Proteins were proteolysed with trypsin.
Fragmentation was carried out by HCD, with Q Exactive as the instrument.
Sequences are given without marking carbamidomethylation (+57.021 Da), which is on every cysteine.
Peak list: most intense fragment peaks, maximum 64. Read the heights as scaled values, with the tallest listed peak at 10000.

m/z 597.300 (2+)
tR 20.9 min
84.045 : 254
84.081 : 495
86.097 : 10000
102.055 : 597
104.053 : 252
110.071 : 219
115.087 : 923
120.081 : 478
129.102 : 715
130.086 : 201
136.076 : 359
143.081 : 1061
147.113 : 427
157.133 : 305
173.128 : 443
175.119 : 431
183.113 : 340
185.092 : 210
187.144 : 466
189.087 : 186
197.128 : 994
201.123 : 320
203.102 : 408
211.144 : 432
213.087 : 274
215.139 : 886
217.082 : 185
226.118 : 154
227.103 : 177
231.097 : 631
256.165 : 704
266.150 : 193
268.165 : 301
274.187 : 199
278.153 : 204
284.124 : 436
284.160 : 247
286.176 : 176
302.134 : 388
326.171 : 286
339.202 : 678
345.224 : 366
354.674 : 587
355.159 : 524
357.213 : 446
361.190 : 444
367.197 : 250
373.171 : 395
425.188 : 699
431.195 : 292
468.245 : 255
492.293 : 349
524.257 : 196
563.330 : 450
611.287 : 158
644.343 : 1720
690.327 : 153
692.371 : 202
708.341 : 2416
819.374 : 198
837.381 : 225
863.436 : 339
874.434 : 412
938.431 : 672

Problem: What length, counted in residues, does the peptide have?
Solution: A total of 11 residues.

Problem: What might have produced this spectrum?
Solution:
  AAITEPSVM(ox)MK [high]
  AAITEPSVMM(ox)K [very low]

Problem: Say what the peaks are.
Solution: imm(E-H2O) = 84.045, imm(K-NH3) = 84.081, imm(L/I) = 86.097, imm(E) = 102.055, imm(M) = 104.053, a2 = 115.087, y1-H2O = 129.102, y1-NH3 = 130.086, b2 = 143.081, y1 = 147.113, internal PS = 185.092, internal IT-CO = 187.144, internal IT-H2O = 197.128, internal TE-CO = 203.102, internal TE-H2O = 213.087, internal IT = 215.139, internal EP = 227.103, internal TE = 231.097, b3 = 256.165, internal PSV-H2O = 266.150, internal AIT-H2O = 268.165, y2 = 278.153, internal PSV = 284.160, internal AIT = 286.176, b4-H2O = 339.202, y6²⁺ = 354.674, b4 = 357.213, y3-CH4SO = 361.190, y3 = 425.188, internal PSVM(ox) = 431.195, b5-H2O = 468.245, y4 = 524.257, y5 = 611.287, y6-CH4SO = 644.343, y6-H2O = 690.327, y6 = 708.341, y7-H2O = 819.374, y7 = 837.381, y8-CH4SO = 874.434, y8 = 938.431

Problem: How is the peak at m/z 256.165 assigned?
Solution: Ion b3 is the peak at m/z 256.165: the first 3 residues (AAI), charge 1+.

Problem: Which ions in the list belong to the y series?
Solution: y1, y2, y3, y4, y5, y6, y7 and y8.

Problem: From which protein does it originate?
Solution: Small ribosomal subunit protein bS6 (rpsF, B6EMP6), residues 94 to 104.